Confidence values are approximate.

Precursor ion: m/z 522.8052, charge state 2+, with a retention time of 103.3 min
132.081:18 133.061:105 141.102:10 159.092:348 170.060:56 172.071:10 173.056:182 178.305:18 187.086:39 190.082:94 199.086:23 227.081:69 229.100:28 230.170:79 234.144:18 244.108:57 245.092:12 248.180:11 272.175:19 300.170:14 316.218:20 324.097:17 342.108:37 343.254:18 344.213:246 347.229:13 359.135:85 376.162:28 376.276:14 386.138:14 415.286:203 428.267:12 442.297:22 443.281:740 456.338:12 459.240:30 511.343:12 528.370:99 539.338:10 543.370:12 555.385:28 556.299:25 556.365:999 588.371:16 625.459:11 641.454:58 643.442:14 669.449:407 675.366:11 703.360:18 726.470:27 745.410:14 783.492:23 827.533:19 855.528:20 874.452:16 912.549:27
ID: [TMT6plex]-NVIIWGN
Reliability: 99%
Could also be: none
Calculated monoisotopic mass: 1043.5967 Da
Species: Mus musculus
Observed mass: 1043.596 Da
Residues whose order the peaks leave open: none
Matched peaks:
132.081 18 ?
133.061 105 y1
141.102 10 ?
159.092 348 W immonium
170.060 56 ?
172.071 10 y2-H2O
173.056 182 y2-NH3
178.305 18 ?
187.086 39 ?
190.082 94 y2
199.086 23 ?
227.081 69 ?
229.100 28 ?
230.170 79 intact tag
234.144 18 ?
244.108 57 internal-WG
245.092 12 ?
248.180 11 ?
272.175 19 internal-IW-CO
300.170 14 internal-IW
316.218 20 a1
324.097 17 ?
342.108 37 ?
343.254 18 ?
344.213 246 b1
347.229 13 ?
359.135 85 y3-NH3
376.162 28 y3
376.276 14 ?
386.138 14 ?
415.286 203 a2
428.267 12 ?
442.297 22 ?
443.281 740 b2
456.338 12 ?
459.240 30 ?
511.343 12 ?
528.370 99 a3
539.338 10 b3-NH3
543.370 12 ?
555.385 28 ?
556.299 25 ?
556.365 999 b3
588.371 16 ?
625.459 11 ?
641.454 58 a4
643.442 14 ?
669.449 407 b4
675.366 11 ?
703.360 18 ?
726.470 27 ?
745.410 14 ?
783.492 23 ?
827.533 19 a5
855.528 20 b5
874.452 16 ?
912.549 27 b6

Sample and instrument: Species sampled: Mus musculus. Sample details: material: jejunal tissue. The protein sample was treated with trypsin for digestion. Peptides were fragmented with HCD and the spectra were recorded on Orbitrap Fusion Lumos.